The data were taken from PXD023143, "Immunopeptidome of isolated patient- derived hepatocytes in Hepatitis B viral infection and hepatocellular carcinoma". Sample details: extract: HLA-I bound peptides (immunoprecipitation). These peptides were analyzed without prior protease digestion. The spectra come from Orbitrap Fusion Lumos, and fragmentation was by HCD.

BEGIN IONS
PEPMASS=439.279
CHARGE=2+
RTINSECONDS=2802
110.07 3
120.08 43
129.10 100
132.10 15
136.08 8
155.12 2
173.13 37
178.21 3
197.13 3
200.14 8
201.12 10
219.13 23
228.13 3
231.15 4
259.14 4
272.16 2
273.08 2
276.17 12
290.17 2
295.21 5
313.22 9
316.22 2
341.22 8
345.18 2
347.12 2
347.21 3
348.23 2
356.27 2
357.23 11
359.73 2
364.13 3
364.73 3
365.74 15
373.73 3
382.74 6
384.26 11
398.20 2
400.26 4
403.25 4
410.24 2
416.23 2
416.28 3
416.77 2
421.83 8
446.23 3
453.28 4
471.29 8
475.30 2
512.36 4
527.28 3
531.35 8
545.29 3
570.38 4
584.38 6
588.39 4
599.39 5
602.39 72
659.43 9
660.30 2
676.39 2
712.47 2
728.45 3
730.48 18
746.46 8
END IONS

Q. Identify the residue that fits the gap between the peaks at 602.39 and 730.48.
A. Peak-to-peak difference 128.09; matches lysine (K), residue mass 128.09.

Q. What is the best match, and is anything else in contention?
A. FKAKLASL, high

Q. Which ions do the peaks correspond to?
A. y_6 (602.39), imm. F (120.08), y_2 (219.13), y_7 (730.48), y_7^2+ (365.74), y_1 (132.10), b_2 (276.17), int(AKLA) (384.26), y_7-NH3^2+ (357.23), y_2-H2O (201.12), int(AKL) (313.22), b_6 (659.43), b_7 (746.46), y_5 (531.35), int(KA) (200.14), y_6-H2O (584.38), b_5-H2O (570.38), y_4 (403.25), int(KLAS) (400.26), b_5 (588.39), b_2-NH3 (259.14), b_7-H2O^2+ (364.73), b_7-H2O (728.45), b_3 (347.21), b_7^2+ (373.73), y_7-H2O (712.47), y_3-H2O (272.16), b_4 (475.30), y_3 (290.17)

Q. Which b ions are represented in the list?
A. b2, b3, b4, b5, b6 and b7.

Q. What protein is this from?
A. Desmoplakin (DSP, P15924), residues 1072 to 1079.

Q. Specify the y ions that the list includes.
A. y1, y2, y3, y4, y5, y6 and y7.

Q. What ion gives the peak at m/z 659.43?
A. The signal at m/z 659.43 is annotated b_6: the first 6 residues (FKAKLA), charge 1+.